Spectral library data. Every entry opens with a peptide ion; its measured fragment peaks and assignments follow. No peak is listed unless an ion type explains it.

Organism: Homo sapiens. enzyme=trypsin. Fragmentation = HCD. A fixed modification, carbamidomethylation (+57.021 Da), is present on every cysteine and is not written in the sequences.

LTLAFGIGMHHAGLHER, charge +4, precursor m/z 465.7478
(110.071 28) <imm(H)>
(120.081 94) <imm(F)>
(175.119 35) <y1>
(187.144 100) <a2>
(191.118 26) <internal AF-CO>
(205.097 8) <internal FG>
(215.139 47) <b2>
(219.112 8) <internal AF>
(228.133 9) <internal GIG>
(276.134 12) <internal AFG>
(304.162 7) <y2>
(310.212 8) <b3-H2O>
(326.127 8) <internal GMH>
(410.214 15) <y7++>
(478.744 23) <y8++>
(572.774 48) <y10++>
(611.325 23) <y5>
(629.317 16) <y11++>
(657.827 70) <y12++>
(682.362 37) <y6>
(731.360 43) <y13++>
(766.878 35) <y14++>
(819.420 46) <y7>
(939.450 1) <y8-NH3>
(956.477 17) <y8>
(1087.518 3) <y9>
(1144.541 10) <y10>
Reliability: 99%

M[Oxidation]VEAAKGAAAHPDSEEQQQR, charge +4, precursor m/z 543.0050
(110.071 100) <imm(H)>
(175.119 46) <y1>
(185.092 16) <internal PD-CO>
(200.139 13) <internal AK>
(213.087 27) <internal PD>
(219.116 83) <a2>
(247.111 20) <b2>
(300.119 11) <internal PDS>
(303.177 37) <y2>
(383.193 14) <b4-CH4SO>
(431.236 73) <y3>
(454.229 28) <b5-CH4SO>
(458.736 19) <b10++>
(527.005 52) <parent-CH4SO++++>
(558.749 99) <y9++>
(559.295 51) <y4>
(641.637 19) <y18+++>
(674.659 20) <y19+++>
(688.337 41) <y5>
(733.832 16) <y13++>
(753.832 16) <y14-NH3++>
(762.344 82) <y14++>
(817.379 17) <y6>
(826.392 17) <y15++>
(887.388 9) <y7-NH3>
(904.411 54) <y7>
(916.459 25) <b10>
(1002.419 6) <y8-NH3>
(1019.437 37) <y8>
(1053.521 6) <b11>
(1098.480 10) <y9-H2O>
(1099.463 16) <y9-NH3>
(1116.491 94) <y9>
(1253.553 4) <y10>
Reliability: 99%

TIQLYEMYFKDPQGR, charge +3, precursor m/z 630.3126
(120.081 82) <imm(F)>
(136.076 61) <imm(Y)>
(187.144 100) <a2>
(215.139 20) <b2>
(457.252 45) <y4>
(571.276 5) <y9++>
(572.278 10) <y5>
(700.374 9) <y6>
(717.328 12) <y11++>
(773.869 7) <y12++>
(829.392 10) <b13++>
(847.444 12) <y7>
(1010.504 12) <y8>
(1141.547 8) <y9>
(1270.590 6) <y10>
(1433.655 6) <y11>
Reliability: 99%